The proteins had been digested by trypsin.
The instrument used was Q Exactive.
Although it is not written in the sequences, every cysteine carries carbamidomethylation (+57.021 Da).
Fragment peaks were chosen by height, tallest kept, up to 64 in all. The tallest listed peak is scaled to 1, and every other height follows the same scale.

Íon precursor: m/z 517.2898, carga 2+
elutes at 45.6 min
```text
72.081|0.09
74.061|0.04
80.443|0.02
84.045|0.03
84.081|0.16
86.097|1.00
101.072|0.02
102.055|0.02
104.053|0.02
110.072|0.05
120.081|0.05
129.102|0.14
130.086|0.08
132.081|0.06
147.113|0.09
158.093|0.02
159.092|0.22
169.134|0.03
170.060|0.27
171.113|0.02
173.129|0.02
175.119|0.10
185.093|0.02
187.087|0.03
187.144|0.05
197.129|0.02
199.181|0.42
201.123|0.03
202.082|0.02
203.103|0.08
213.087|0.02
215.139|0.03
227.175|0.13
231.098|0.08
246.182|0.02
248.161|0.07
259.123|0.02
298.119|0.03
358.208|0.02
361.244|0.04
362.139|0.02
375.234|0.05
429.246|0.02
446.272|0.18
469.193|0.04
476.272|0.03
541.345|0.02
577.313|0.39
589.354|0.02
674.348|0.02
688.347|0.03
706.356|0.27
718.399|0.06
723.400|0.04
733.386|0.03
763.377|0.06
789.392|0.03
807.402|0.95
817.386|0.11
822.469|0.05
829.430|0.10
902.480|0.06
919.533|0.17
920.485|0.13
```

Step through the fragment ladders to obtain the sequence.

In neutral form, the 2+ precursor at m/z 517.2898 has a mass of 1032.565 Da.

From a start of water plus a proton (19.018), the y ions read from the C-terminal end:
y1 175.119: +156.101 = R
y3 375.234: +200.115 = a gap (could be L/I + S, or T + V, in either order)
y4 446.272: +71.038 = A
y5 577.313: +131.041 = M
y6 706.356: +129.043 = E
y7 807.402: +101.046 = T
y8 920.485: +113.083 = L/I
Spacing between the final y ion and MH+: 113.09 = L/I

Result: LLTEMA[gap 200.115]R, incomplete where a mass is shown. Any L could be I.

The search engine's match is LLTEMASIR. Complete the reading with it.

SI accounts for the 200.115 gap (calc. 200.116).
Calculated mass 1032.564 Da; observed 1032.565 Da.

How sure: 0.99
Fragment matches: 74.061 (immonium T), 84.045 (immonium E-H2O), 86.097 (immonium L/I), 102.055 (immonium E), 104.053 (immonium M), 158.093 (y1-NH3), 173.129 (int(SI-CO)), 175.119 (y1), 187.144 (int(LT-CO)), 197.129 (int(LT-H2O)), 199.181 (a2), 201.123 (int(SI)), 203.103 (int(TE-CO)), 213.087 (int(TE-H2O)), 215.139 (int(LT)), 227.175 (b2), 231.098 (int(TE)), 358.208 (y3-NH3), 362.139 (int(TEM)), 375.234 (y3), 429.246 (y4-NH3), 446.272 (y4), 577.313 (y5), 688.347 (y6-H2O), 706.356 (y6), 789.392 (y7-H2O), 807.402 (y7), 902.480 (y8-H2O), 920.485 (y8)
Likely co-fragmented peptide: WQELDITK (2+), giving 147.113 (y1), 248.161 (y2), 361.244 (y3), 476.272 (y4), 589.354 (y5), 718.399 (y6)